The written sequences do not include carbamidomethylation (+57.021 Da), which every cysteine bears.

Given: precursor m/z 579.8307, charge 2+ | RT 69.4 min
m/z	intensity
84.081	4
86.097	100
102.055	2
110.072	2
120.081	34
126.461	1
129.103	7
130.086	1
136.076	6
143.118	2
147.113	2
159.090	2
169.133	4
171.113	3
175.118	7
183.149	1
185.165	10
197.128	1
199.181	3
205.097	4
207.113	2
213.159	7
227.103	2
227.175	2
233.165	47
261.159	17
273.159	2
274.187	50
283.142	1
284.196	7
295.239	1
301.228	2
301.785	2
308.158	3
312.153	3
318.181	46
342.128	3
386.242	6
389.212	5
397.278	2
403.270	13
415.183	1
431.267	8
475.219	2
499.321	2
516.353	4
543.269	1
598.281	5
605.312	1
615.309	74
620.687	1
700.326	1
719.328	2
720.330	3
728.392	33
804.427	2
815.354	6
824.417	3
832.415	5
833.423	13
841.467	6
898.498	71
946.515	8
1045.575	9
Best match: LFGLLPEDVR [0.99]
Molecular formula: C54H87N13O15; Precursor mass error: +2.1 ppm; Bond coverage: 8 of 9; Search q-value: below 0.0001; Protein match: Peptidase S59 domain-containing protein (SMACR_03414, A0A8S8ZGR2); Position in protein: 1826-1835; Taxon: Sordaria macrospora; Observed mass: 1157.647 Da
Fragment ions:
84.081	4	?
86.097	100	immonium L/I
102.055	2	immonium E
110.072	2	?
120.081	34	immonium F
126.461	1	?
129.103	7	?
130.086	1	?
136.076	6	?
143.118	2	int(GL-CO)
147.113	2	?
159.090	2	?
169.133	4	?
171.113	3	int(GL)
175.118	7	y1
183.149	1	?
185.165	10	?
197.128	1	?
199.181	3	int(LL-CO)
205.097	4	int(FG)
207.113	2	?
213.159	7	?
227.103	2	int(PE)
227.175	2	int(LL)
233.165	47	a2
261.159	17	b2
273.159	2	?
274.187	50	y2
283.142	1	?
284.196	7	int(GLL)
295.239	1	?
301.228	2	?
301.785	2	?
308.158	3	y5^2
312.153	3	?
318.181	46	b3
342.128	3	int(PED)
386.242	6	?
389.212	5	y3
397.278	2	?
403.270	13	a4
415.183	1	?
431.267	8	b4
475.219	2	?
499.321	2	?
516.353	4	?
543.269	1	?
598.281	5	y5-NH3
605.312	1	?
615.309	74	y5
620.687	1	?
700.326	1	?
719.328	2	?
720.330	3	?
728.392	33	y6
804.427	2	?
815.354	6	?
824.417	3	?
832.415	5	?
833.423	13	?
841.467	6	?
898.498	71	y8
946.515	8	?
1045.575	9	y9

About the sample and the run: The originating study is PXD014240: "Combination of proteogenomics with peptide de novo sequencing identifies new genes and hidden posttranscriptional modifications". The specimen is from Sordaria macrospora. Experimental condition: strain: R19027 (wild type); genotype: wild type; genome: PRJNA391581; material: mycelium; time: 7 days; medium: BMM liquid medium; method: trypsin digestion, pH 8. The digesting enzyme was trypsin.